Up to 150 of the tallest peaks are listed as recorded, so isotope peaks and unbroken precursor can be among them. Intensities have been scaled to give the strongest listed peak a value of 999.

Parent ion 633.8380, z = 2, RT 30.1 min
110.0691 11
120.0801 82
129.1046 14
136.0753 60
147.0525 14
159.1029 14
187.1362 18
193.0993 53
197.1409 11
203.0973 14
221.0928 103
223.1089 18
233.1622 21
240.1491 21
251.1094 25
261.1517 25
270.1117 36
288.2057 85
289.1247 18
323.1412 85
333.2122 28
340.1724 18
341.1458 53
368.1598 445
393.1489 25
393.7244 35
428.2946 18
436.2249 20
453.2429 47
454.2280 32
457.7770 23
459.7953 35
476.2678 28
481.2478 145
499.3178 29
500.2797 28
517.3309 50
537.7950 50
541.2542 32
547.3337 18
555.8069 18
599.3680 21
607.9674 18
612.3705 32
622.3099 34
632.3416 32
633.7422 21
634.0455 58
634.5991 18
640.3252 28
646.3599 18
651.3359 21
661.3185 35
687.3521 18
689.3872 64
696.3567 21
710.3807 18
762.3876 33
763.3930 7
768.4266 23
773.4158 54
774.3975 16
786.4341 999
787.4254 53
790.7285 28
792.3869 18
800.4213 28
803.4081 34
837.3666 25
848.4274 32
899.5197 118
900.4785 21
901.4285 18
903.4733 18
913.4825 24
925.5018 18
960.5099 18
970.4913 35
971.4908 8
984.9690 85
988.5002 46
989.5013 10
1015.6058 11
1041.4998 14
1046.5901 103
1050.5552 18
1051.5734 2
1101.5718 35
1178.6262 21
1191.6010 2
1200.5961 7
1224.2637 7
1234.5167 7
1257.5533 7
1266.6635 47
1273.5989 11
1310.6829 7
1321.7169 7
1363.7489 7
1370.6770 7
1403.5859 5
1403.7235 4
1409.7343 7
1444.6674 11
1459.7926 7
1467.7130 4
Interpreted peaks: 333.2122 y3 +SVK | 517.3309 y5 +AI | 689.3872 y7 +GD | 786.4341 y8 +P | 393.7244 y8 2+ | 899.5197 y9 +L | 1046.5901 y10 +F | 221.0928 b2 +GY | 368.1598 b3 +F | 481.2478 b4 +L | 428.2946 y4-H2O | 499.3178 y5-H2O | 768.4266 y8-H2O | 193.0993 a2 | 340.1724 a3 | 341.1458 int(PGDA) | 454.2280 int(PGDAI) | 120.0801 imm(F) | 136.0753 imm(Y)
Possible sequences: {"GYFLPGDAISVK": "secure"}
Mods: none
Chemical formula: C60H91N13O17
Error: -3.3 ppm
Bonds covered: 6 of 11
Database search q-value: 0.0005
From protein: Nebulin (NEB, A0A8C4F3W3)
Protein positions: 2930-2941
Protein's organism: Dicentrarchus labrax
Order not shown by the fragments: G1-Y2, G6-D7, A8-I9, S10-K12
Probably co-isolated: STTLRVDQSILTGESVSVIKHNEAVPDLR/5 at m/z 633.74, with 288.2057 y2 | 500.2797 y4 | 773.4158 b7 | 988.5002 b9 | 1178.6262 y10

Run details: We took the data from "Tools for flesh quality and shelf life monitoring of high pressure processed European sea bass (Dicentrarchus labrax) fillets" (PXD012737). Sample organism: Dicentrarchus labrax. Sample details: run type: pooled QC. For digestion, trypsin was used. Which instrument? TripleTOF 5600.